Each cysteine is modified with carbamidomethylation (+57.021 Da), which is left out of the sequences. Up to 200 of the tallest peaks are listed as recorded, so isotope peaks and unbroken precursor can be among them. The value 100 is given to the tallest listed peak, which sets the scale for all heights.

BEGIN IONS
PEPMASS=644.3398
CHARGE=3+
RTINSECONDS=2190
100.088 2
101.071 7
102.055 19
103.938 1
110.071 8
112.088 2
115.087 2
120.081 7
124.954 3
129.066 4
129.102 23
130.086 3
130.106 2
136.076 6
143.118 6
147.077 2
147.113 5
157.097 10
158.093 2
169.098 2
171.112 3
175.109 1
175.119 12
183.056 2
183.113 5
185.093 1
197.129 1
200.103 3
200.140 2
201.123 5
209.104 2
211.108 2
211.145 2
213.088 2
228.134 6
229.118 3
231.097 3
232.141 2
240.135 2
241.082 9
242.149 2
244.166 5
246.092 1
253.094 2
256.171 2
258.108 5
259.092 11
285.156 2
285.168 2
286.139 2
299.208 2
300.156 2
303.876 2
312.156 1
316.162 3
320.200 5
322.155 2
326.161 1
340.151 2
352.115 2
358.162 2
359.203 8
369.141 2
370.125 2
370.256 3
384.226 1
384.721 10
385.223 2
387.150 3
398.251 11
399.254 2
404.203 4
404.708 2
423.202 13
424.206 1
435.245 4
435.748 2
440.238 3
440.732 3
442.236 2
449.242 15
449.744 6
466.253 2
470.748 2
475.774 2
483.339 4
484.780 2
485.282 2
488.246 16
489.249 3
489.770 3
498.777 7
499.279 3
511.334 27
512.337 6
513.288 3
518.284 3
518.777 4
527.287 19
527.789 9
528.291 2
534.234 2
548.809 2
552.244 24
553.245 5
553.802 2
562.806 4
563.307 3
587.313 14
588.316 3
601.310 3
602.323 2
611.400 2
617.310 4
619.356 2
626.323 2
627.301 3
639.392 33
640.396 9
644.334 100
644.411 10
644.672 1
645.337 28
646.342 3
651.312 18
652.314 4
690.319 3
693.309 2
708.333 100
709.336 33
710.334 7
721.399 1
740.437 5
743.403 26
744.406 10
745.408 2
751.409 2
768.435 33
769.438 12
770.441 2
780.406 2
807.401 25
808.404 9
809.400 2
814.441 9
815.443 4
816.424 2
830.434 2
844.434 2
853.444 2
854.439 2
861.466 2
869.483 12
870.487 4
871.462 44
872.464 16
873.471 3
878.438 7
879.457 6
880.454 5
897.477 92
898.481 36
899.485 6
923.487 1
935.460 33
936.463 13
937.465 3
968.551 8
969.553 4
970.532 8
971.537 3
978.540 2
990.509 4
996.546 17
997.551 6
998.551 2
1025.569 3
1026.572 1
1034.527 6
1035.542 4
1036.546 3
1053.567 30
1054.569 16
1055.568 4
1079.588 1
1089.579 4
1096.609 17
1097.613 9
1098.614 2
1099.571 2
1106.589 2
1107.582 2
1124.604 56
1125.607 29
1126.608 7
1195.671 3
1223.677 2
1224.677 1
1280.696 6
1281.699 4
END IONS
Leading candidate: RQLLQEEVGAVGVETM(+15.99)R (0.99)
Elemental formula: C80H139N25O28S | Calculated mass: 1929.9942 Da | Precursor mass error: +1.7 ppm | Share of listed intensity explained: 87% | Bond coverage: 15 of 16 | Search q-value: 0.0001 | Species: Homo sapiens
Peak identities: 101.071 = Imm-Q | 102.055 = Imm-E | 112.088 = Imm-R-NH3 | 129.066 = internal GA | 129.102 = internal VG-CO | 130.106 = internal VG-CO 13C | 143.118 = internal AV-CO | 157.097 = internal VG | 158.093 = y1-NH3 | 171.112 = internal AV | 175.119 = y1 | 201.123 = internal EV-CO | 211.108 = internal EV-H2O | 213.088 = internal ET-H2O | 228.134 = internal VGA | 229.118 = internal EV | 231.097 = internal ET | 241.082 = internal EE-H2O | 242.149 = internal QL | 256.171 = b4++ | 258.108 = internal QE | 259.092 = internal EE | 285.156 = internal GAVG | 285.168 = b2 | 286.139 = internal EVG | 320.200 = b5++ | 322.155 = y2 | 326.161 = y5++ | 340.151 = internal EEV-H2O | 358.162 = internal EEV | 359.203 = y3-CH4SO | 369.141 = internal QEE-H2O | 370.256 = a3 | 384.721 = b6++ | 385.223 = b6++ 13C | 387.150 = internal QEE | 398.251 = b3 | 399.254 = b3 13C | 404.203 = y7++ | 404.708 = y7++ 13C | 423.202 = y3 | 424.206 = y3 13C | 440.238 = b7-H2O++ | 440.732 = b7-NH3++ | 449.242 = b7++ | 449.744 = b7++ 13C | 483.339 = a4 | 488.246 = y4-CH4SO | 489.249 = y4-CH4SO 13C | 489.770 = b8-H2O++ | 498.777 = b8++ | 499.279 = b8++ 13C | 511.334 = b4 | 512.337 = b4 13C | 518.284 = b9-H2O++ | 518.777 = b9-NH3++ | 527.287 = b9++ | 527.789 = b9++ 13C | 528.291 = b9++ 13C2 | 534.234 = y4-H2O | 552.244 = y4 | 553.245 = y4 13C | 553.802 = b10-H2O++ | 562.806 = b10++ | 563.307 = b10++ 13C | 587.313 = y5-CH4SO | 588.316 = y5-CH4SO 13C | 611.400 = a5 | 639.392 = b5 | 640.396 = b5 13C | 644.334 = prec+++ | 644.672 = prec+++ 13C | 651.312 = y5 | 652.314 = y5 13C | 690.319 = y6-H2O | 708.333 = y6 | 709.336 = y6 13C | 710.334 = y6 13C2 | 740.437 = a6 | 743.403 = y7-CH4SO | 744.406 = y7-CH4SO 13C | 745.408 = y7-CH4SO 13C2 | 751.409 = b6-NH3 | 768.435 = b6 | 769.438 = b6 13C | 770.441 = b6 13C2 | 807.401 = y7 | 808.404 = y7 13C | 809.400 = y7 13C2 | 814.441 = y8-CH4SO | 815.443 = y8-CH4SO 13C | 869.483 = a7 | 870.487 = a7 13C | 871.462 = y9-CH4SO | 872.464 = y9-CH4SO 13C | 873.471 = y9-CH4SO 13C2 | 878.438 = y8 | 897.477 = b7 | 898.481 = b7 13C | 899.485 = b7 13C2 | 935.460 = y9 | 936.463 = y9 13C | 937.465 = y9 13C2 | 968.551 = a8 | 969.553 = a8 13C | 970.532 = y10-CH4SO | 971.537 = y10-CH4SO 13C | 978.540 = b8-H2O | 996.546 = b8 | 997.551 = b8 13C | 998.551 = b8 13C2 | 1025.569 = a9 | 1026.572 = a9 13C | 1034.527 = y10 | 1053.567 = b9 | 1054.569 = b9 13C | 1055.568 = b9 13C2 | 1096.609 = a10 | 1097.613 = a10 13C | 1098.614 = a10 13C2 | 1099.571 = y11-CH4SO | 1106.589 = b10-H2O | 1107.582 = b10-NH3 | 1124.604 = b10 | 1125.607 = b10 13C | 1126.608 = b10 13C2 | 1195.671 = a11 | 1223.677 = b11 | 1224.677 = b11 13C | 1280.696 = b12 | 1281.699 = b12 13C

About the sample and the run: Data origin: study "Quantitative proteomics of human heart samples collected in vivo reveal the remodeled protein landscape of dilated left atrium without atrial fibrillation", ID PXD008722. Origin (species): Homo sapiens. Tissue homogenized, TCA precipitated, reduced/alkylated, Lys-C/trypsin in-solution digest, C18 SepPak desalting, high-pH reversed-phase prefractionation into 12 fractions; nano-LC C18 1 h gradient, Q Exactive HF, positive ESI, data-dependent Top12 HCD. Experimental condition: material: right atrium biopsy; clinical group: mitral valve regurgitation; fraction: 2. The protein sample was treated with trypsin for digestion. Spectra were acquired by HCD fragmentation.